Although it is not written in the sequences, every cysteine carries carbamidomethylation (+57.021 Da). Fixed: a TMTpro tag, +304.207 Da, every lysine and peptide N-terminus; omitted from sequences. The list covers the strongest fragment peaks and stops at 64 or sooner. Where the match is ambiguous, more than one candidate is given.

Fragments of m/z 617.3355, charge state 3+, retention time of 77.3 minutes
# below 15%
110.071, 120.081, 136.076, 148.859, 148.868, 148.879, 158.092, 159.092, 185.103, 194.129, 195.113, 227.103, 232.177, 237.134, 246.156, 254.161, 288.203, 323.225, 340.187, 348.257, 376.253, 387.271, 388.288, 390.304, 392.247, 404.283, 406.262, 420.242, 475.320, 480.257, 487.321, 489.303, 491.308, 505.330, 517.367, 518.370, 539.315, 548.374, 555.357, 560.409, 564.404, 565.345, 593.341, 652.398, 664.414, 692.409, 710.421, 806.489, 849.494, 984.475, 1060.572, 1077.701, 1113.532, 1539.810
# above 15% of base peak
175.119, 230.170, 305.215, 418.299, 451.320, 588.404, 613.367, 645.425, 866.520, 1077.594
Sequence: SFLCGDPRPELVR (0.99)
PTMs: only the fixed ones; Chemical formula: C75[13C]7H133N21[15N]2O23S; Precursor mass error: +0.3 ppm; From protein: Solute carrier family 15 member 4 (Slc15a4, Q91W98); Location: 123-135; Precursor neutral mass: 1848.985 Da; Order not fixed by the main ion series: C4-D6, P7-R8, P9-E10, L11-V12
Ions assigned:
120.081 imm. F
158.092 y1-NH3
175.119 y1
305.215 cleaved tag
340.187 internal-PEL
387.271 y3
392.247 b1
480.257 internal-PRPE
539.315 b2
593.341 internal-PRPEL
613.367 y5
652.398 b3
692.409 internal-PRPELV
849.494 y7-NH3
866.520 y7
984.475 b6

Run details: The sample was obtained from Mus musculus. Sample details: material: chondrocytes; extract: total protein (unenriched); fraction: 08. The peptides result from digestion with trypsin. Acquisition instrument: Orbitrap Fusion Lumos.